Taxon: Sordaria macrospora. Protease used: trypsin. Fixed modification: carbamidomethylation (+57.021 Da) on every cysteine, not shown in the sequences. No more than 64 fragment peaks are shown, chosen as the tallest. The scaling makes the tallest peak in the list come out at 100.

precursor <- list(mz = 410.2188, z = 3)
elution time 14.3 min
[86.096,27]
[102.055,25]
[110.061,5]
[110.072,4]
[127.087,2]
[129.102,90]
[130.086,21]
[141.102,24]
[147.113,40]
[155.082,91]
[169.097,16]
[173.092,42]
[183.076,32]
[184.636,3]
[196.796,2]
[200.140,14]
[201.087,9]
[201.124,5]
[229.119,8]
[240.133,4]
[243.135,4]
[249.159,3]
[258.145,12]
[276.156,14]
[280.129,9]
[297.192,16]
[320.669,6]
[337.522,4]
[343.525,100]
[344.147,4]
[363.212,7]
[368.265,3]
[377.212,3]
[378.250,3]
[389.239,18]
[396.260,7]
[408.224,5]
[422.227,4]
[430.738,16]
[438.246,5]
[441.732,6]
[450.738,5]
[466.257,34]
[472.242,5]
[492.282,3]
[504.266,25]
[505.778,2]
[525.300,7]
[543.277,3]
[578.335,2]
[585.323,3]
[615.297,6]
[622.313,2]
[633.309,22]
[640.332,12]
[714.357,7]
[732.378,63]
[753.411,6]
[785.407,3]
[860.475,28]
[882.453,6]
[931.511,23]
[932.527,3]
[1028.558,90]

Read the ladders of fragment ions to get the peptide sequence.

The neutral mass calculated from the precursor m/z 410.2188 and charge 3+ is 1227.635 Da.

The y series is read from the C-terminus and starts from water plus a proton (19.018):
y1 147.113: +128.095 = K
y2 276.156: +129.043 = E
y3 389.239: +113.083 = L/I
y4 504.266: +115.027 = D
y5 633.309: +129.043 = E
y6 732.378: +99.069 = V
y7 860.475: +128.097 = K
y8 931.511: +71.036 = A
y9 1028.558: +97.047 = P
Remaining mass between the last y ion and MH+: 200.08 = maybe A + E; order not shown

So far the sequence reads <gap 200.08>PAKVEDLEK, with masses in place of the unread parts. Each L may be isoleucine.

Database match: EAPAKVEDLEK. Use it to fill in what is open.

Gap 200.08 -> EA (200.080)
Total: 1227.635 Da calculated, 1227.635 Da from the precursor.

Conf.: very strong
Fragment matches: 343.525 [y(9)+++] | 129.102 [y(1)-H2O] | 1028.558 [y(9)] | 732.378 [y(6)] | 173.092 [a(2)] | 147.113 [y(1)] | 466.257 [y(8)++] | 183.076 [b(2)-H2O] | 860.475 [y(7)] | 86.096 [imm. L/I] | 504.266 [y(4)] | 102.055 [a(1)] | 141.102 [int. AP-CO] | 931.511 [y(8)] | 633.309 [y(5)] | 130.086 [y(1)-NH3] | 389.239 [y(3)] | 297.192 [int. PAK] | 430.738 [y(7)++] | 169.097 [int. AP] | 200.140 [int. AK] | 276.156 [y(2)] | 258.145 [y(2)-H2O] | 640.332 [int. PAKVED] | 280.129 [b(3)-H2O] | 201.087 [b(2)] | 229.119 [int. VE] | 396.260 [int. PAKV] | 525.300 [int. PAKVE] | 615.297 [y(5)-H2O] | 201.124 [int. VE-CO] | 472.242 [int. KVED] | 344.147 [int. VED] | 243.135 [int. LE] | 422.227 [y(7)-NH3++] | 240.133 [b(5)-H2O++] | 578.335 [b(6)-H2O] | 505.778 [y(9)-H2O++]